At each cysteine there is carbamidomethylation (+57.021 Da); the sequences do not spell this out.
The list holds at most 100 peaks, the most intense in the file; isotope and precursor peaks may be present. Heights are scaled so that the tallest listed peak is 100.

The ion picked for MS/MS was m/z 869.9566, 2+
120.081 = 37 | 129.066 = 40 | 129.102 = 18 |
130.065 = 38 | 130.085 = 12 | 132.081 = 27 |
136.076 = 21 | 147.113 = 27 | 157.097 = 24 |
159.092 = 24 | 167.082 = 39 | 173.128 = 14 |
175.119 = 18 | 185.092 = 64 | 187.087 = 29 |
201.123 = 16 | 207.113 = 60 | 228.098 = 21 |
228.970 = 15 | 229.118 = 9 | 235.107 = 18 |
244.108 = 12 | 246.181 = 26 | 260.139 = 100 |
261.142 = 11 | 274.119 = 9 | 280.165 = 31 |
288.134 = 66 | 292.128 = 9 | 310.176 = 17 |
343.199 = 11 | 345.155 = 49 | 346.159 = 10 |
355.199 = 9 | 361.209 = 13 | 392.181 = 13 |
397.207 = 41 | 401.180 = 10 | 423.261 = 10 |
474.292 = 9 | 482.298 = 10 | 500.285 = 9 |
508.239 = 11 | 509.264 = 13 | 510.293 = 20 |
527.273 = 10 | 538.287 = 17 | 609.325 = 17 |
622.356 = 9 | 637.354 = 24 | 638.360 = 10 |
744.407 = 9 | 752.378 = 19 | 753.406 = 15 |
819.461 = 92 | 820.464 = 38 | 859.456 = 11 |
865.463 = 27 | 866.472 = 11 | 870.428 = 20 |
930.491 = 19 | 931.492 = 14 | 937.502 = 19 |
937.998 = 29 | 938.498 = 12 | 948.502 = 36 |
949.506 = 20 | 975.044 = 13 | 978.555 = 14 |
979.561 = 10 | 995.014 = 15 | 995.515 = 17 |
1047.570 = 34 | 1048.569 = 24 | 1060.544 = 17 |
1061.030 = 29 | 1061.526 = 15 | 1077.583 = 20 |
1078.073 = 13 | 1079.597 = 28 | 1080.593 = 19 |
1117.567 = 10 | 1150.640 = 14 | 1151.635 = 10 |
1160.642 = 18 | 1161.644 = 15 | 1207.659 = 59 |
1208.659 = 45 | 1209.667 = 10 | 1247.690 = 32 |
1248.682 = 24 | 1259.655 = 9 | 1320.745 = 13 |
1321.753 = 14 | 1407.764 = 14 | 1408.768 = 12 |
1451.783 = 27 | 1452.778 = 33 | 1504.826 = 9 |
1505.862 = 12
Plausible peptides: {"TWGFSLVEPLADLYK": "almost certain, 99%"}
Intensity explained: 40%
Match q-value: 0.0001
Observed mass: 1737.899 Da
Residues whose order the peaks leave open: T1-W2, S5-L6, P9-L10
Matched peaks: immonium F 120.081, y1-H2O 129.102, y1-NH3 130.085, immonium Y 136.076, y1 147.113, immonium W 159.092, a2 260.139, a2 M+1 261.142, GFS-H2O internal 274.119, b2 288.134, GFS internal 292.128, y2 310.176, b3 345.155, b3 M+1 346.159, DLY internal 392.181, PLAD internal 397.207, y3 423.261, PLADL internal 510.293, y4 538.287, y5 609.325, y7 819.461, y7 M+1 820.464, y8-H2O 930.491, y8-H2O M+1 931.492, y8 948.502, y8 M+1 949.506, y9 1047.570, y9 M+1 1048.569, y11 1247.690, y13 1451.783, y13 M+1 1452.778
Apparently also in the isolation window: SFPSIGATIIDYLDVK [z=2] - b2 235.107, y2 246.181, y3 361.209, y4 474.292, y5 637.354, y6 752.378, y7 865.463, y8 978.555, y9 1079.597, y10 1150.640, y11 1207.659, y12 1320.745, y14 1504.826

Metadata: Recorded for this sample: organism: Metallosphaera javensis; material: whole cells; treatment: none (host monoculture). Digestion enzyme: trypsin. The spectra come from Orbitrap Exploris 480, and fragmentation was by HCD.